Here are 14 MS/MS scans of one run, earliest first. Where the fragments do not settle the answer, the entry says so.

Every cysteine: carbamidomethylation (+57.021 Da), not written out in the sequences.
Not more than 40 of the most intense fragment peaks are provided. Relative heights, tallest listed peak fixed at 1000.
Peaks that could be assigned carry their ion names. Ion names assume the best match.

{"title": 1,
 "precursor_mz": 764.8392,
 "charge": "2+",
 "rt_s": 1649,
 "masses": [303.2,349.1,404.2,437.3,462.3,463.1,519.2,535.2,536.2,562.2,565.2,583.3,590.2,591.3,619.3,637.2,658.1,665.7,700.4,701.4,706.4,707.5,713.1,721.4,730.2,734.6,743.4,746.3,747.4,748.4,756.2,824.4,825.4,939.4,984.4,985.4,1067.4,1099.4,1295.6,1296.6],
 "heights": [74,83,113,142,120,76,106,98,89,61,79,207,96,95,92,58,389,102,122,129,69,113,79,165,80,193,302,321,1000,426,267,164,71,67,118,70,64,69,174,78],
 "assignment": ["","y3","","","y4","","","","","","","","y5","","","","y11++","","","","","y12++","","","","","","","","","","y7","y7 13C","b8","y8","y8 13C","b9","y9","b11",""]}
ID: DVSQDCPHQLDSK
Confidence: very high
Formula: C61H97N19O25S | Cleavages seen: 9 of 12

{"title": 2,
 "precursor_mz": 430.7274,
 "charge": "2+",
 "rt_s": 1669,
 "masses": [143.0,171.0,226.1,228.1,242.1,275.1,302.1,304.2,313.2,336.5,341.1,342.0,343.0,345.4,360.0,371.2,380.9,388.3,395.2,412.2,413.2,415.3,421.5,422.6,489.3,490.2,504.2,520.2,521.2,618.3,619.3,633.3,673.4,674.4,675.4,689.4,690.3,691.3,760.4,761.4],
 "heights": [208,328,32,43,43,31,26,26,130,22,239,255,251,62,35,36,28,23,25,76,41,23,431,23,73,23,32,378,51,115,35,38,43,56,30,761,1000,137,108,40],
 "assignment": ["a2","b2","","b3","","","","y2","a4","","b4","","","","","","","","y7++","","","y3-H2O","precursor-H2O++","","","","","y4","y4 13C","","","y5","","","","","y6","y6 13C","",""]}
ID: AVGISEER
Confidence: high
Formula: C35H61N11O14 | Cleavages seen: 5 of 7

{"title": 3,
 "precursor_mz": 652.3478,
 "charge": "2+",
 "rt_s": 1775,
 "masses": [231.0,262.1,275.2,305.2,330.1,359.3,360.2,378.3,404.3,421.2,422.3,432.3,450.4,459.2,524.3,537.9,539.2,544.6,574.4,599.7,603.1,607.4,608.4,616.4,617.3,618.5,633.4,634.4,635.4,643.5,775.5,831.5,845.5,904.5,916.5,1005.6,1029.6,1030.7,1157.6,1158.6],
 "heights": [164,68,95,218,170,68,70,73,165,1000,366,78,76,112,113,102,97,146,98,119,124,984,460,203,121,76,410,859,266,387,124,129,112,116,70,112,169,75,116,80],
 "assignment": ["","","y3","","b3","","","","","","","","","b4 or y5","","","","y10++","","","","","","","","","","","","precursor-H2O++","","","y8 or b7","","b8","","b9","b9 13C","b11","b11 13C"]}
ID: SEIERTEAIGAK
Confidence: high
Formula: C54H94N16O21 | Cleavages seen: 5 of 11

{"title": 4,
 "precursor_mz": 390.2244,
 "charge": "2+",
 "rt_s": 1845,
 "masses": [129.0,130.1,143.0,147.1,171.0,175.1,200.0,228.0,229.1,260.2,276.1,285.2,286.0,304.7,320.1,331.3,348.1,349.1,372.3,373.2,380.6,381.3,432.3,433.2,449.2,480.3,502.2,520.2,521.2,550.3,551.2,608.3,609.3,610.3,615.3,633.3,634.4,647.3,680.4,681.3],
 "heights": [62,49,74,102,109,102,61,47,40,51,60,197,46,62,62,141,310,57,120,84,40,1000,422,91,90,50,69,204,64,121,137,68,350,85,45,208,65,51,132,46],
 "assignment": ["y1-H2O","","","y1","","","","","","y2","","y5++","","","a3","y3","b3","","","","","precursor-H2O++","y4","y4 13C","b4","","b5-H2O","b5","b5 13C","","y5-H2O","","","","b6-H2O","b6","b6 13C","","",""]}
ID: [-17.0265]-QVHTALK
Confidence: high
Formula: C35H58N10O10 | Cleavages seen: 5 of 6

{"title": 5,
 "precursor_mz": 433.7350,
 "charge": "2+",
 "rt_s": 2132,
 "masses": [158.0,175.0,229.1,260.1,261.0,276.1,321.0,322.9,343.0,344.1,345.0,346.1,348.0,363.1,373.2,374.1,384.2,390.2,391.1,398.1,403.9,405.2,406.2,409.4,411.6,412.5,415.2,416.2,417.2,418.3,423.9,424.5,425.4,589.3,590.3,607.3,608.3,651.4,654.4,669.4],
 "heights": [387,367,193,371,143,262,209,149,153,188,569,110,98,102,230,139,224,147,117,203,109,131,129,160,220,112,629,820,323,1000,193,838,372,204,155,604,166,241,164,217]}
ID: not identified

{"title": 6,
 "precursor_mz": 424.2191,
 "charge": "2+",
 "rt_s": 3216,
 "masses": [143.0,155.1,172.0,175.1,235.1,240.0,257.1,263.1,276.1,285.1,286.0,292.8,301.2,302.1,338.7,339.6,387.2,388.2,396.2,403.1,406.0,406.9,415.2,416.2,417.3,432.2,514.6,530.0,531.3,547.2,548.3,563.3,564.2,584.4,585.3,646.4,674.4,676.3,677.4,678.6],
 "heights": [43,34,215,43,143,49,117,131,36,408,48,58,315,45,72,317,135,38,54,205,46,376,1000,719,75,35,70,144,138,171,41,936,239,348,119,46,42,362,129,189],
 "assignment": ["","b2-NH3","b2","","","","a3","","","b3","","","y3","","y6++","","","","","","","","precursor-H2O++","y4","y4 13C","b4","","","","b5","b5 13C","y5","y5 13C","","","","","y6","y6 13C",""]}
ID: GNLFDPGK
Confidence: moderate

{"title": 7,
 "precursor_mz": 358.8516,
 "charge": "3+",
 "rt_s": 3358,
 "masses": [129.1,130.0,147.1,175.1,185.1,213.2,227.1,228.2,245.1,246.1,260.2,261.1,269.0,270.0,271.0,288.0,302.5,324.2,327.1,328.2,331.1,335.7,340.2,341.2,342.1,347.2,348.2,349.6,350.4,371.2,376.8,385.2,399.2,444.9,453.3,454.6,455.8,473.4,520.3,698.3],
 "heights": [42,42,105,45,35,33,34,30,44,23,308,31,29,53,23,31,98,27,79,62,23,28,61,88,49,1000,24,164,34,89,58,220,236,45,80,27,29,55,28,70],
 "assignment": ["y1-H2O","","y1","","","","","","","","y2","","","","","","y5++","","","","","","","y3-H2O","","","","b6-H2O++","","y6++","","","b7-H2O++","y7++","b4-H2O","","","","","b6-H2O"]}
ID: EGFHMNVIK
Confidence: very high
Formula: C48H75N13O13S | Cleavages seen: 5 of 8

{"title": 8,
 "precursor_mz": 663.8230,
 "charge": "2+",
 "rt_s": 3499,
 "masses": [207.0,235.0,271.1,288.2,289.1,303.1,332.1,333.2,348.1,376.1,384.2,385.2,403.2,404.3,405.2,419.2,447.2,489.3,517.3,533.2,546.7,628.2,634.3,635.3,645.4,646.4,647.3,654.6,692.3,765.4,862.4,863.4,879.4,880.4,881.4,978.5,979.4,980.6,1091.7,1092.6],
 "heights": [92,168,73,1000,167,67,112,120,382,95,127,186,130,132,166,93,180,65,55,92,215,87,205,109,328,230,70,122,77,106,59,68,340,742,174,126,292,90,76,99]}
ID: not identified

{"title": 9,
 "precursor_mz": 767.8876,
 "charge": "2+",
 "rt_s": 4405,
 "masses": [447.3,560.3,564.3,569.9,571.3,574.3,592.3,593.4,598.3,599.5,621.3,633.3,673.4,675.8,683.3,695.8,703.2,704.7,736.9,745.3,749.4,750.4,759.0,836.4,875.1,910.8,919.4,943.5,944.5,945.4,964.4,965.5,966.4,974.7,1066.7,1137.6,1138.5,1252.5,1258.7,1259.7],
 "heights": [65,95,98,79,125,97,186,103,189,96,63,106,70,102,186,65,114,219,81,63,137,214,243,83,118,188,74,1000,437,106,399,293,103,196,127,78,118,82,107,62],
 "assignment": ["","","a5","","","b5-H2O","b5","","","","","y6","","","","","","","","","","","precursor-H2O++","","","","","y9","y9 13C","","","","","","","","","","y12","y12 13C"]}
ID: YLTDVPNVSDGLNK
Confidence: very low

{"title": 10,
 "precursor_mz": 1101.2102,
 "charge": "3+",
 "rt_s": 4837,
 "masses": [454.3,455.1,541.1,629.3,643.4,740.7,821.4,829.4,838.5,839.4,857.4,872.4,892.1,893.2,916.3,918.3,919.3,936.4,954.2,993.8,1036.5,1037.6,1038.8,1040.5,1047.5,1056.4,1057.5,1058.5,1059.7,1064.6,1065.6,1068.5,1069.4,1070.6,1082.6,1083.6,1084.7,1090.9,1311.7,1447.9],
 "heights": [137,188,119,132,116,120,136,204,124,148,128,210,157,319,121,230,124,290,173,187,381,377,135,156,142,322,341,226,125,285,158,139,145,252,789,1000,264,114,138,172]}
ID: no peptide assigned

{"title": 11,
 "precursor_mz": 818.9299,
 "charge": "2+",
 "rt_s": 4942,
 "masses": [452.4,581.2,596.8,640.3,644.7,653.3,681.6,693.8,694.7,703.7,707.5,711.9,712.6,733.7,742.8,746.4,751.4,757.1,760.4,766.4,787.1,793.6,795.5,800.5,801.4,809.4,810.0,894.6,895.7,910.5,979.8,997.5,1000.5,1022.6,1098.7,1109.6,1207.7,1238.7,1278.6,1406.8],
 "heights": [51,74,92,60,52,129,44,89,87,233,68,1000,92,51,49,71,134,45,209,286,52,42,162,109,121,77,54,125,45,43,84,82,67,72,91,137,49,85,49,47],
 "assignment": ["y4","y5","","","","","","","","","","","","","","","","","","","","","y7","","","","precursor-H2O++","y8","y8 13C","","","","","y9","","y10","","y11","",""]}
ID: LGVEESQVTLEASFK
Confidence: high
Formula: C72H117N17O26 | Cleavages seen: 7 of 14

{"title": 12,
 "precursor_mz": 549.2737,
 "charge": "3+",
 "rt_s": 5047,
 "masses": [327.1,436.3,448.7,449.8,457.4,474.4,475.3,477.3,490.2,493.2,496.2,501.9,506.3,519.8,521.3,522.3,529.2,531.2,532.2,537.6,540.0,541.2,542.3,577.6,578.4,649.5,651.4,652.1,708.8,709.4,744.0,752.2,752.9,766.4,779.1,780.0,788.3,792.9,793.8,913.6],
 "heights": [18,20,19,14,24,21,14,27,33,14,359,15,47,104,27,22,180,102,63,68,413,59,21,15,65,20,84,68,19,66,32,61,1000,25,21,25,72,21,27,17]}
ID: no peptide assigned

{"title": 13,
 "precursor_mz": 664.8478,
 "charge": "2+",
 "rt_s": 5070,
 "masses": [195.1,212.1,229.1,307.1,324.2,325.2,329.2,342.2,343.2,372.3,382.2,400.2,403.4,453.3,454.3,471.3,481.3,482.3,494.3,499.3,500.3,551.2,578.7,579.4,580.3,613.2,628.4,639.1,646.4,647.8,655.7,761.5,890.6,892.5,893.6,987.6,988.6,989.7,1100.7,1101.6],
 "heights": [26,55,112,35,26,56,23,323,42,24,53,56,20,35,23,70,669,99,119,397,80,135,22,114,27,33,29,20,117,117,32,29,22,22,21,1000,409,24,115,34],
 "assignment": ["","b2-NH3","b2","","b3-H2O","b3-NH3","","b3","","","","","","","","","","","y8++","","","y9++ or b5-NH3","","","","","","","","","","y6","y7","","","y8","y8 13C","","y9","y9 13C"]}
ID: NNLPEVCELLK
Confidence: high
Formula: C57H97N15O19S | Cleavages seen: 4 of 10

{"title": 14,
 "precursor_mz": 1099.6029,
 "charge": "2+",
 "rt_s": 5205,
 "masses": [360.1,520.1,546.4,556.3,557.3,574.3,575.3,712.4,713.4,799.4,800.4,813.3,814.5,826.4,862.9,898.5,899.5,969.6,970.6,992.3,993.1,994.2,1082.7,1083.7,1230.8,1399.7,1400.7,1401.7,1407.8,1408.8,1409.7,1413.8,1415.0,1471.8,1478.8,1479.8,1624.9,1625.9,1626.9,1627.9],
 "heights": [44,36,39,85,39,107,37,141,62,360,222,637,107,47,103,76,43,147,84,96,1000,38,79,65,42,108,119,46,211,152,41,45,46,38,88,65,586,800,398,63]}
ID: unknown

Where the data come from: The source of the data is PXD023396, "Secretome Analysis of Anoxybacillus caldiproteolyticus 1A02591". The biological source of the sample is Thermaerobacillus caldiproteolyticus. Conditions of this sample: strain: 1A02591; material: culture supernatant (secretome); medium: casein medium (0.3% casein, 0.2% yeast extract, artificial seawater, pH 7.5); time: 12 h growth at 55°C; extract: TCA/acetone precipitated proteins, trypsin digest; genome: JAEILW000000000. The digest was prepared with trypsin. Recorded with CID fragmentation (instrument: LTQ Orbitrap Elite). MS2 resolution: low (0.5 m/z tolerance).